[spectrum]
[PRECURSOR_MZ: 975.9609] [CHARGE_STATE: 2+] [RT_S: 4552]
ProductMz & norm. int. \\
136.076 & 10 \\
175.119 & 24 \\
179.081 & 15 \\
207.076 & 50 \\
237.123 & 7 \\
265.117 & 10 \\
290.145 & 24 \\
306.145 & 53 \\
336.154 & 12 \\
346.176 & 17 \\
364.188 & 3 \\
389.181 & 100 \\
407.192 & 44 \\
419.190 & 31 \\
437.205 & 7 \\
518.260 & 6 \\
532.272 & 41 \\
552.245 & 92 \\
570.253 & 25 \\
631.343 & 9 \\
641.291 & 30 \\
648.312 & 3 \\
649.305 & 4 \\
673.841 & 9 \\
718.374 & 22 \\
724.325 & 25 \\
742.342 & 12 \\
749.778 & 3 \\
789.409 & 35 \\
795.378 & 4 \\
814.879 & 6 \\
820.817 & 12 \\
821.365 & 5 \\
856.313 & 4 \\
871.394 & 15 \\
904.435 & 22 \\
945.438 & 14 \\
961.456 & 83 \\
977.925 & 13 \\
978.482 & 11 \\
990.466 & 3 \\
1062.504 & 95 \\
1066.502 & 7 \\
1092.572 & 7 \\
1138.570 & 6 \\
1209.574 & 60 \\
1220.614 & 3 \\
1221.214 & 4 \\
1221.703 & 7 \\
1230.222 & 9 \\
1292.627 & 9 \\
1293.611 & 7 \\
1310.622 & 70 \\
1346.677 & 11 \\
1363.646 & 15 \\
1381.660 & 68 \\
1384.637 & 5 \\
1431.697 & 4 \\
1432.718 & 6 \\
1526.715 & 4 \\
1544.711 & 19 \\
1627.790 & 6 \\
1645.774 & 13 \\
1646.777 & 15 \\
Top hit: [Carbamyl]-YVTYATFTGDASVLEDR
Chance of being right: 0.90
Could also be: -
Molecular formula: C86H127N21O31
Monoisotopic mass: 1949.9007 Da
Precursor mass error: +3.4 ppm
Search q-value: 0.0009
Source protein: C-phycocyanin beta subunit (cpcB, Q54714)
Location: 92-108
Organism: Synechocystis sp.
Residues whose order the peaks leave open: none
Peak identities: 175.12 = y1 | 290.15 = y2 | 419.19 = y3 | 532.27 = y4 | 631.34 = y5 | 718.37 = y6 | 789.41 = y7 | 904.44 = y8 | 961.46 = y9 | 1062.50 = y10 | 1209.57 = y11 | 1310.62 = y12 | 1381.66 = y13 | 1544.71 = y14 | 1645.77 = y15 | 207.08 = b1 | 306.15 = b2 | 407.19 = b3 | 570.25 = b4 | 641.29 = b5 | 742.34 = b6 | 1363.65 = y13-H2O | 1526.72 = y14-H2O | 814.88 = y15-NH3^2 | 389.18 = b3-H2O | 552.25 = b4-H2O | 724.33 = b6-H2O | 871.39 = b7-H2O | 179.08 = a1 | 237.12 = internal TY-CO | 265.12 = internal TY | 336.15 = internal TYA | 346.18 = internal VTY-H2O | 364.19 = internal VTY | 437.21 = internal TYAT | 136.08 = Y immonium | 1646.78 = y15+i

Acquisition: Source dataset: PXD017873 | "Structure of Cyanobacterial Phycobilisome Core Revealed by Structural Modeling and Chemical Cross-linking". Origin (species): Synechocystis sp. PCC 6803 substr. GT-S. Sample conditions: treatment: BS3 chemical cross-linking. Peptides were produced with trypsin as the protease. Instrument = Q Exactive HF.